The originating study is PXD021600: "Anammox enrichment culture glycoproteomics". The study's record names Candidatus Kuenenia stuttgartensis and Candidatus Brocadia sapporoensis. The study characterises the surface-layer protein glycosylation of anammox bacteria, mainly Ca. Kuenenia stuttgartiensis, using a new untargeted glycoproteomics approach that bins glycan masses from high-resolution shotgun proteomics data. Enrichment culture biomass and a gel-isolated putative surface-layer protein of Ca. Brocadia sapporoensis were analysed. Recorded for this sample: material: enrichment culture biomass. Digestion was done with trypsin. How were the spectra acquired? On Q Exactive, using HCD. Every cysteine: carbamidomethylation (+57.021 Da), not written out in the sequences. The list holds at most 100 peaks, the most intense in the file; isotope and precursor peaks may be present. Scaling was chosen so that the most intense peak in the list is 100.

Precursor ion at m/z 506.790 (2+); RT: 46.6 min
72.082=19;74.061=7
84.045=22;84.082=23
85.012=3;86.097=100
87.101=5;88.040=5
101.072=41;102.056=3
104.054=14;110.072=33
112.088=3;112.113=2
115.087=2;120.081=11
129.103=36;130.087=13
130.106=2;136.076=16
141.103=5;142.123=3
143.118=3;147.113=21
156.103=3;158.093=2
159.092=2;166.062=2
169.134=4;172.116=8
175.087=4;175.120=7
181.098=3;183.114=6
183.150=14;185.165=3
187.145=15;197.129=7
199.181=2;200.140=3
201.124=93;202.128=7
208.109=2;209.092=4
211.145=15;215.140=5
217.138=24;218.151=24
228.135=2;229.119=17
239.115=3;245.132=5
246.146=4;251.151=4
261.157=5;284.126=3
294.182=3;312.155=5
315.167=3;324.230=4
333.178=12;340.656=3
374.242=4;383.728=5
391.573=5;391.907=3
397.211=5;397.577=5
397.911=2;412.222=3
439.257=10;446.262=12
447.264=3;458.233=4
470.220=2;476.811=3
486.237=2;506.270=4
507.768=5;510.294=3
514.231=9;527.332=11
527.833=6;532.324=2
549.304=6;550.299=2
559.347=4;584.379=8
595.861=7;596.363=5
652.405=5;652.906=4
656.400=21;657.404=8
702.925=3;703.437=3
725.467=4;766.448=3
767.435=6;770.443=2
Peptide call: DIQPILDAK (0.50) / DLQPIIDAK (0.50)
Fragment annotation (first sequence): 84.045 -> immonium Q-NH3 | 84.082 -> immonium K-NH3 | 86.097 -> immonium L/I | 87.101 -> immonium L/I 13C | 88.040 -> a1 | 101.072 -> immonium Q | 129.103 -> y1-H2O | 130.087 -> y1-NH3 | 130.106 -> y1-H2O 13C | 147.113 -> y1 | 200.140 -> y2-H2O | 201.124 -> a2 | 202.128 -> a2 13C | 218.151 -> y2 | 229.119 -> b2 | 315.167 -> y3-H2O | 324.230 -> int PIL | 333.178 -> y3 | 383.728 -> y7-H2O++ | 439.257 -> int PILD | 446.262 -> y4 | 447.264 -> y4 13C | 510.294 -> int PILDA | 549.304 -> b5-H2O | 559.347 -> y5 | 656.400 -> y6 | 657.404 -> y6 13C | 766.448 -> y7-H2O | 767.435 -> y7-NH3